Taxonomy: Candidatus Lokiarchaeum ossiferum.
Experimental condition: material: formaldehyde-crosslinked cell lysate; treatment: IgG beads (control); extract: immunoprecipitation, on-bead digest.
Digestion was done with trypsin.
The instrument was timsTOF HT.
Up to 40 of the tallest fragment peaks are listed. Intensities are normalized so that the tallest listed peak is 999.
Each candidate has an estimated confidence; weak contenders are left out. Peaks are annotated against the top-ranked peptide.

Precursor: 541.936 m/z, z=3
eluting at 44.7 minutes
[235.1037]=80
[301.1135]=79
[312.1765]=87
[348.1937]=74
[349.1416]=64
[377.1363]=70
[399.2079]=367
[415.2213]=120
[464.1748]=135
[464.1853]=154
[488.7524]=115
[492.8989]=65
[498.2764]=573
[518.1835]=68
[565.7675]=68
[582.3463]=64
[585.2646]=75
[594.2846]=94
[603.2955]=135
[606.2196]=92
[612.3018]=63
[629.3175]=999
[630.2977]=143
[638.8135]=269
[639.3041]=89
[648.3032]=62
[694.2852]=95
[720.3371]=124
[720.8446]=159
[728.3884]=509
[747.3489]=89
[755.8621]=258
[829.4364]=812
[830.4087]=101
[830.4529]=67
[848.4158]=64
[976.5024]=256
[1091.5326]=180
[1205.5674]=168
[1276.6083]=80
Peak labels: 312.1765: y2 +HR, 399.2079: y3 +S, 498.2764: y4 +V, 629.3175: y5 +M, 728.3884: y6 +V, 829.4364: y7 +T, 415.2213: y7^2, 976.5024: y8 +F, 488.7524: y8^2, 1091.5326: y9 +D, 1205.5674: y10 +N, 603.2955: y10^2, 1276.6083: y11 +A, 638.8135: y11^2, 720.3371: y12^2 +Y, 755.8621: y13^2 +A, 348.1937: b3 +LAY, 648.3032: b6 +AND, 612.3018: y5-NH3, 594.2846: y10-H2O^2, 747.3489: y13-NH3^2, 630.2977: b6-H2O, 301.1135: AND internal, 464.1748: YAND internal, 720.8446: y12^2+i
Best candidate: LAYANDFTVMVSHR, near certain
PTMs: none
Monoisotopic mass: 1622.7875 Da
Intensity explained: 83%
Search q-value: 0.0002
Source protein: Enolase (eno, A0ABY6HQ76)
Location: 361-374
Protein's organism: Candidatus Lokiarchaeum
Precursor neutral mass: 1622.786 Da